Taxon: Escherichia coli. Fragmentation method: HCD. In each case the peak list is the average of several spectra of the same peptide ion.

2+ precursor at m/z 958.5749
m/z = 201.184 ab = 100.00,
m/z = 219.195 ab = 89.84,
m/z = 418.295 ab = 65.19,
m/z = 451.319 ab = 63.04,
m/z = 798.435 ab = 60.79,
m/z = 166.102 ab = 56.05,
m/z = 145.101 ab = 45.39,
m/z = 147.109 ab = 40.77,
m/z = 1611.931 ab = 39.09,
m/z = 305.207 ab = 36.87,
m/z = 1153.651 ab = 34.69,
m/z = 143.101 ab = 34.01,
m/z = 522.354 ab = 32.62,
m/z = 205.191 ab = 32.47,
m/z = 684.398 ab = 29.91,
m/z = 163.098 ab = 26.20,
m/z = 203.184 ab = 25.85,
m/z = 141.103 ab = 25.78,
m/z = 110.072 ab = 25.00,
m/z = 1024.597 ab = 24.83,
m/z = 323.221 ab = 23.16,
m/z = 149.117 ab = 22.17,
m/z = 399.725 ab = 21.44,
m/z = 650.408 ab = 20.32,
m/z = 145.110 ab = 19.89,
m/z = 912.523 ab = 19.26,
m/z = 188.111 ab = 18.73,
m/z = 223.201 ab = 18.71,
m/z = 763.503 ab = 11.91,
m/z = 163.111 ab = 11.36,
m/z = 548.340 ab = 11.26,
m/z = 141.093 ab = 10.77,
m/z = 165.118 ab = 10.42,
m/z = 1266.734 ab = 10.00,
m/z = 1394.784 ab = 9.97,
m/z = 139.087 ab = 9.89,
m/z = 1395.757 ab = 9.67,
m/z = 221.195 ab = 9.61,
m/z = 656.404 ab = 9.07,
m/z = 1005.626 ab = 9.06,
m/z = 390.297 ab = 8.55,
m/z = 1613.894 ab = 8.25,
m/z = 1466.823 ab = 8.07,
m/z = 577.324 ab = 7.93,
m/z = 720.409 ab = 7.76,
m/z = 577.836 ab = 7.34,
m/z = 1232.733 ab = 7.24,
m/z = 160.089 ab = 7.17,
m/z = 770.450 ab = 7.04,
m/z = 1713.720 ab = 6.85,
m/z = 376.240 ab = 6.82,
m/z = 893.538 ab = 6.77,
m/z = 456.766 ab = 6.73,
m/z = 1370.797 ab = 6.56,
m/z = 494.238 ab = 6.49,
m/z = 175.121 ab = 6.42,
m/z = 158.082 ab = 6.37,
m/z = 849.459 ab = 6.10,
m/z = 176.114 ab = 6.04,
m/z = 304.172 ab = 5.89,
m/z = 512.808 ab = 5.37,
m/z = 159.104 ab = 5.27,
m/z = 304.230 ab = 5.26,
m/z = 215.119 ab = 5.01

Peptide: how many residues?
It has 11 residues.

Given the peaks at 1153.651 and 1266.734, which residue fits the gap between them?
The step is 113.083; leucine or isoleucine (L/I) has residue mass 113.084 and matches it.

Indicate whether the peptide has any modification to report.
Yes, it carries an iTRAQ 8-plex tag on the N-terminus and an iTRAQ 8-plex tag on K11.

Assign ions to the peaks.
110.072 is immonium H, 305.207 is whole tag, 390.297 is a1, 418.295 is b1, 451.319 is y1, 494.238 is int EHNI, 512.808 is b6++, 522.354 is y2, 577.324 is b7++, 650.408 is y3, 656.404 is a3, 684.398 is b3, 763.503 is y4, 770.450 is a4, 798.435 is b4, 1005.626 is y6, 1024.597 is b6, 1153.651 is b7, 1232.733 is y8, 1266.734 is b8, 1394.784 is b9

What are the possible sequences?
(itraq8)-LEHNIIELQAK(itraq8) (99%)

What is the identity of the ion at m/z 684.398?
m/z 684.398 = b3; the first 3 residues (LEH), charge 1+.

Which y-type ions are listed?
y1, y2, y3, y4, y6 and y8.

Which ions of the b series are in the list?
b1, b3, b4, b6, b7, b8 and b9.

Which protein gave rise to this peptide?
Transcriptional regulator SlyA (slyA, P0A8W2), residues 133 to 143.